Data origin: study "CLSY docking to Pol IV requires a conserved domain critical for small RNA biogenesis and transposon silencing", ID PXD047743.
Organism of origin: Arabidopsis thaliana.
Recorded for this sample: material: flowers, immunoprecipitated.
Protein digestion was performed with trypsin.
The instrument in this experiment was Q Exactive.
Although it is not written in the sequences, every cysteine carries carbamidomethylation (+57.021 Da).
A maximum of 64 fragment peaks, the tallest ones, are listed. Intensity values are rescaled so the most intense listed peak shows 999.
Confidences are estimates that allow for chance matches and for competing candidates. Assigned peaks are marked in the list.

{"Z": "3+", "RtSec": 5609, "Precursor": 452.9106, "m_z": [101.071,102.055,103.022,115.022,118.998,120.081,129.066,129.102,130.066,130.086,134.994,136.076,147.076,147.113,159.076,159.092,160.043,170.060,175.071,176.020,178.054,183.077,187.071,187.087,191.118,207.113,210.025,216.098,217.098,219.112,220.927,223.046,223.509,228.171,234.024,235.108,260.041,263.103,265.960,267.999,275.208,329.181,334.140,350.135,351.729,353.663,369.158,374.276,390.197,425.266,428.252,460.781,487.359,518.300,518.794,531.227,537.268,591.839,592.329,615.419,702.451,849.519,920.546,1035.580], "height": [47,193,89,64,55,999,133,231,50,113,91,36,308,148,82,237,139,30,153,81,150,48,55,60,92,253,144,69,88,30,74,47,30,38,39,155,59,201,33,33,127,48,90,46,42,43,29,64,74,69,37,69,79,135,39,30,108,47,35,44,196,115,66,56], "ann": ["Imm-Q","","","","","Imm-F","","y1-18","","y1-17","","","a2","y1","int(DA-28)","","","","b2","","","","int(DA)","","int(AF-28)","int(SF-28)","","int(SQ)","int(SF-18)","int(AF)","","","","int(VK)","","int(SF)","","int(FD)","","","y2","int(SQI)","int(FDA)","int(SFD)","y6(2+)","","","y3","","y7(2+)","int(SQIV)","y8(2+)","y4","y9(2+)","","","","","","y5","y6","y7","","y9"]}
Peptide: SSFDAFSQIVKK, 99%
Chemical formula: C62H97N15O19 | Theoretical neutral mass: 1355.7085 Da | Precursor mass error: +1.1 ppm | Share of listed intensity explained: 64% | Bonds covered: 10 of 11